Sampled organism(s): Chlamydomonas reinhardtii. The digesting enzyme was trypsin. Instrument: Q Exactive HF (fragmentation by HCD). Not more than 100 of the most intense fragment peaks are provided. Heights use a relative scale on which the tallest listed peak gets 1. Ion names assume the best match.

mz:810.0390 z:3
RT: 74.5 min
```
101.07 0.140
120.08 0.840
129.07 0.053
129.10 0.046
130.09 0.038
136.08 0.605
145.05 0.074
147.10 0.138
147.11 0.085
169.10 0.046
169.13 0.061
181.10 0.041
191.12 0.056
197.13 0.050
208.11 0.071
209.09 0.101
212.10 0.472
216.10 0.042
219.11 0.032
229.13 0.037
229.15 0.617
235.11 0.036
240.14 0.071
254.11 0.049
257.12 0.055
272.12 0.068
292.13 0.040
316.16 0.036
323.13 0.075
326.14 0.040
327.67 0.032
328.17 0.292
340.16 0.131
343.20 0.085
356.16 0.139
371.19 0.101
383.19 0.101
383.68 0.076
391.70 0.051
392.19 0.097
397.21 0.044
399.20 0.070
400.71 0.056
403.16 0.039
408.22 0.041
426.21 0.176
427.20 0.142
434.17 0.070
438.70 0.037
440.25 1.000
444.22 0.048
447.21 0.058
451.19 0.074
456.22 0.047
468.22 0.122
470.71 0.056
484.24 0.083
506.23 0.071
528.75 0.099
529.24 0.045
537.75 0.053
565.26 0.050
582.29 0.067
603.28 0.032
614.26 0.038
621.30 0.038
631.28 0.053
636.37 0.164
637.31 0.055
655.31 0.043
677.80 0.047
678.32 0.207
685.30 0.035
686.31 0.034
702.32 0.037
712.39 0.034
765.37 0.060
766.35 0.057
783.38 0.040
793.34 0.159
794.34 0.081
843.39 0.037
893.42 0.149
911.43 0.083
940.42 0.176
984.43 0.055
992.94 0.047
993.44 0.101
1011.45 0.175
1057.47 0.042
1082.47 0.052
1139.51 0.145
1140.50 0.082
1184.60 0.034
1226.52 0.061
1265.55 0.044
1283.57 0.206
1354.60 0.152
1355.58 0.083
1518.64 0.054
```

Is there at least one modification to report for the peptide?
None.

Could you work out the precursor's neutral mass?
2427.095 Da, calculated as (m/z − 1.00728) × 3.

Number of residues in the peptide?
It contains 23 residues.

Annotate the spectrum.
y1 +K 147.11
y3 +SY 397.21
y4 +S 484.24
y5 +H 621.30
y6 +G 678.32
y7 +D 793.34
y8 +F 940.42
y8 2+ 470.71
y9 +A 1011.45
y9 2+ 506.23
y10 +A 1082.47
y11 +G 1139.51
y12 +S 1226.52
y13 +G 1283.57
y14 +A 1354.60
y14 2+ 677.80
y19 2+ 992.94
b4 444.22
b6 +PN 655.31
b7 +Q 783.38
b8 +Q 911.43
y1-H2O 129.10
y1-NH3 130.09
y5-H2O 603.28
y9-H2O 993.44
y13-H2O 1265.55
y19-NH3 2+ 984.43
b2-H2O 208.11
b2-NH3 209.09
b3-NH3 356.16
b4-H2O 426.21
b4-NH3 427.20
b6-H2O 637.31
b7-H2O 765.37
b7-NH3 766.35
b8-H2O 893.42
b9-NH3 1057.47
a1 101.07
internal AG 129.07
internal AP 169.10
internal FA-CO 191.12
internal PN 212.10
internal AGS 216.10
internal FA 219.11
internal YA 235.11
internal QQ 257.12
internal QY 292.13
internal PFA 316.16
internal PNQ 340.16
internal PNQQ 468.22
internal PNQQYA 702.32
immonium F 120.08
immonium Y 136.08

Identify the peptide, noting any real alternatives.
{"QPFAPNQQYAGSGAAFDGHSSYK": 0.99}